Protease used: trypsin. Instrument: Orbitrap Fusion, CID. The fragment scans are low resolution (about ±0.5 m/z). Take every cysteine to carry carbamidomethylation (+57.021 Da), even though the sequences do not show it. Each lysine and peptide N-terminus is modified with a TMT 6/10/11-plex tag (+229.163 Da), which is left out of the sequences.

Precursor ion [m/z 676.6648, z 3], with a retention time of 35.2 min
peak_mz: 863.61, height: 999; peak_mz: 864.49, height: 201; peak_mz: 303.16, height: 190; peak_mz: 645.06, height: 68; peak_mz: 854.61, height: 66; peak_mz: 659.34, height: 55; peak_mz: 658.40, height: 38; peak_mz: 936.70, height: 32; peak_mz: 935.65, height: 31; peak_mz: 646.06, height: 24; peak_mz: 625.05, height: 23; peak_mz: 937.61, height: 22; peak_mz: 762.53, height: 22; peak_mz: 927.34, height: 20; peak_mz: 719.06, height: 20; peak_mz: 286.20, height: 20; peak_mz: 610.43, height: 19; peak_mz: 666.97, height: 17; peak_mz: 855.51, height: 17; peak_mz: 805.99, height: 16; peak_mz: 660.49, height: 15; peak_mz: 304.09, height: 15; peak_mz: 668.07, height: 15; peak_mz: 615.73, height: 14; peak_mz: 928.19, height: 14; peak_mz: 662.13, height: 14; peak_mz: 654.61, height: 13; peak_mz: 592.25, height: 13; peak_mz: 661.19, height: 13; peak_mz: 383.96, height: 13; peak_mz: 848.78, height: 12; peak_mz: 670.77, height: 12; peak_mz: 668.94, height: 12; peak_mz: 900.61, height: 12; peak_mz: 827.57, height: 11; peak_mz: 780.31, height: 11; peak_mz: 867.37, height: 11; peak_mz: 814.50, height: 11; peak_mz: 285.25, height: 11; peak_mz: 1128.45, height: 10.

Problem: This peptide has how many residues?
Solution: 18 residues in total.

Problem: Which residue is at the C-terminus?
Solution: Arginine, i.e. R.

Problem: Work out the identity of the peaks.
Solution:
| m/z | ion |
|---|---|
| 303.16 | y2+ |
| 625.05 | b11++ |
| 659.34 | b12-H2O++ |
| 854.61 | b16-H2O++ |
| 863.61 | b16++ |
| 927.34 | b17++ |

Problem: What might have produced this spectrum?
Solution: SGRPSSVSSSSSTSSDQR 99%

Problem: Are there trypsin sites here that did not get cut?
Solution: Zero.

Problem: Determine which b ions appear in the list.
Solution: b11, b16 and b17.